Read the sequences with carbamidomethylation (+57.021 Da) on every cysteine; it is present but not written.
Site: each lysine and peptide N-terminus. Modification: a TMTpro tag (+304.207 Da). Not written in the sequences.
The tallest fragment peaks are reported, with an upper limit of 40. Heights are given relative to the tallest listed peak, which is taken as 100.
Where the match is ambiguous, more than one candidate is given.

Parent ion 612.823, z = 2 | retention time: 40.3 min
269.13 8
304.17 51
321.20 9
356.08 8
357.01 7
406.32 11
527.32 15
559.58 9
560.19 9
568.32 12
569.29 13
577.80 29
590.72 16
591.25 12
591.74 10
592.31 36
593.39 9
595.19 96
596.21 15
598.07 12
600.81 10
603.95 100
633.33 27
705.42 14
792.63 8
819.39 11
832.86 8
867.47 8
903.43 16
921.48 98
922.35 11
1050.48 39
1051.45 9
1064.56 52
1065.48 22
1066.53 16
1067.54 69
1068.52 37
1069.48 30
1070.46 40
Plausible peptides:
- TGELSEER 99%
Elemental formula: C44[13C]7H86N12[15N]2O20
Protein: Beta-hexosaminidase (KY5_5362, A0A291QEZ9)
Protein positions: 315-322
Precursor neutral mass: 1223.631 Da
Fragment assignments:
304.17,y2
592.31,b3
633.33,y5
705.42,b4
819.39,y7
921.48,b6

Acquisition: The biological material was derived from Streptomyces formicae. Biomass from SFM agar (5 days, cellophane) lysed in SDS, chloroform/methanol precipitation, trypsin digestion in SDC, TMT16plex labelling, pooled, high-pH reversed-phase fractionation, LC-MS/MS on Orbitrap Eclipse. Sample conditions: material: whole-cell biomass; medium: SFM agar; time: 5 days growth. Digestion of the proteins employed trypsin. Measured on Orbitrap Eclipse (CID).